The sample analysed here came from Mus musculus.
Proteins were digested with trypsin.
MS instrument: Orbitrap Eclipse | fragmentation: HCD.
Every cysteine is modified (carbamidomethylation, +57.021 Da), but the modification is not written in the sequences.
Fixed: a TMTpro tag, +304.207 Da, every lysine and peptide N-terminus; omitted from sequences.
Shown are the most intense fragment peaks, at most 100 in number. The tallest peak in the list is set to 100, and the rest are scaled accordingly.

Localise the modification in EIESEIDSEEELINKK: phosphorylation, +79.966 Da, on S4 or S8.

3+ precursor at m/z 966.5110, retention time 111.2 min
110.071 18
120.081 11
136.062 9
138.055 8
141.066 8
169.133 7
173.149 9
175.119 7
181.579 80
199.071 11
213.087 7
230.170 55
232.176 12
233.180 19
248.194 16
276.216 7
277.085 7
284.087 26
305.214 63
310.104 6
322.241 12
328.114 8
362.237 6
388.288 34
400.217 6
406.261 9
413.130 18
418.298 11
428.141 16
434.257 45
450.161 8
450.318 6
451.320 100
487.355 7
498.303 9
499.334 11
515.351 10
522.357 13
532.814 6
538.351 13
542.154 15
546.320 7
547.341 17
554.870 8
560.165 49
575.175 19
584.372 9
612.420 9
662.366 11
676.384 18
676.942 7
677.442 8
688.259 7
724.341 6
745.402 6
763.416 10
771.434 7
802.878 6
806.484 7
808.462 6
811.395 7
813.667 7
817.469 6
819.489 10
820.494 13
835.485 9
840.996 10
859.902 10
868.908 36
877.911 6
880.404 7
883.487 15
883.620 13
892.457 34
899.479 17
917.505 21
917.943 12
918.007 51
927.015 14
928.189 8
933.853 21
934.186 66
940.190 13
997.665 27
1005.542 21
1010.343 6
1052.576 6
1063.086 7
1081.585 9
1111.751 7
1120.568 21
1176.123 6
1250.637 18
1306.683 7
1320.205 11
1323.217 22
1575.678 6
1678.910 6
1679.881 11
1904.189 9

Judged by b5 at 892.457, b6 at 1005.542 and b7 at 1120.568, the fit is to S8 and not to S4. Modification site S8, peptide EIESEIDS[+79.9663]EEELINKK.

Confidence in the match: very high
Peak labels:
cleaved tag	305.214
a1	406.261
b1	434.257
y1	451.320
y3(2+)	499.334
b2	547.341
y5(2+)	612.420
b3	676.384
y6(2+)	676.942
y6(2+) M+1	677.442
b4-18	745.402
b4	763.416
y2	883.620
b5	892.457
prec-98(3+)	933.853
prec-98(3+) M+1	934.186
y3	997.665
b6	1005.542
b7	1120.568